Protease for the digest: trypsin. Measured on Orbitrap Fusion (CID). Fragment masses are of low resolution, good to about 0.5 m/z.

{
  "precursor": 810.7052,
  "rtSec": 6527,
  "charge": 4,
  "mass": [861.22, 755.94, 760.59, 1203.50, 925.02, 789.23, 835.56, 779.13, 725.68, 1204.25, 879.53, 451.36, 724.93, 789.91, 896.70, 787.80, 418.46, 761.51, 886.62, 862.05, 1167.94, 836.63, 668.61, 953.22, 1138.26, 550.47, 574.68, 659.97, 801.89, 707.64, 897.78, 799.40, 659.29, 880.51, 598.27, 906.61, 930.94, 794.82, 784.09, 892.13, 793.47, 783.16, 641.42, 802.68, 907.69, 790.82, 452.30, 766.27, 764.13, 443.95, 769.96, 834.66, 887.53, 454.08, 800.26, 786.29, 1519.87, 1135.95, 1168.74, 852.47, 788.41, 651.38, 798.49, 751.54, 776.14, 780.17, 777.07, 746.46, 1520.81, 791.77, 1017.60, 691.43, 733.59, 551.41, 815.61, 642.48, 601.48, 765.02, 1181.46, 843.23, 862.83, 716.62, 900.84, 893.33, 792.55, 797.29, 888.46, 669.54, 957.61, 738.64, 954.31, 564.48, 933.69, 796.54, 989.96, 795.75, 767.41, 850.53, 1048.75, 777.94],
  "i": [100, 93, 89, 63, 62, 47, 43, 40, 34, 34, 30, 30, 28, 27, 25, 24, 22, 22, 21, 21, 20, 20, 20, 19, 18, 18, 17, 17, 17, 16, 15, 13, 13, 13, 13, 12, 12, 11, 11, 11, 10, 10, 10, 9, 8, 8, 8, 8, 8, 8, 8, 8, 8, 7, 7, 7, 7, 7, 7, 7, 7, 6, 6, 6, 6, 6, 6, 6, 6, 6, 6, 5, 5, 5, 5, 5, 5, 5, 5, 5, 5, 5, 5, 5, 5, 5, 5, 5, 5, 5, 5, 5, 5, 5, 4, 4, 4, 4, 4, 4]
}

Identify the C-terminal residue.
Lysine, K.

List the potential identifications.
  [TMTpro]-DM[Oxidation]AQLPETEIAPAK[TMTpro]DVAPSTVK[TMTpro] | very high, 99%

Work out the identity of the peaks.
* 861.22 = y11^2
* 760.59 = b11^2
* 1203.50 = b17^2
* 835.56 = y5
* 879.53 = b5
* 451.36 = y1
* 896.70 = y12^2
* 418.46 = y5^2
* 1167.94 = b16^2
* 836.63 = y5+i
* 953.22 = y13^2
* 550.47 = y2
* 574.68 = y11^3
* 880.51 = b5+i
* 598.27 = y12^3
* 906.61 = y6
* 892.13 = y20^3
* 907.69 = y6+i
* 452.30 = y1+i
* 766.27 = b4
* 1519.87 = b11
* 651.38 = y3
* 1520.81 = b11+i
* 1017.60 = y14^2
* 551.41 = y2+i
* 1181.46 = y17^2
* 738.64 = y4
* 767.41 = b4+i

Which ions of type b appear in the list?
b4, b5, b11, b16 and b17.

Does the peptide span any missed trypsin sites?
Yes, 1: after K14.

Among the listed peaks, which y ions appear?
y1, y2, y3, y4, y5, y6, y11, y12, y13, y14, y17 and y20.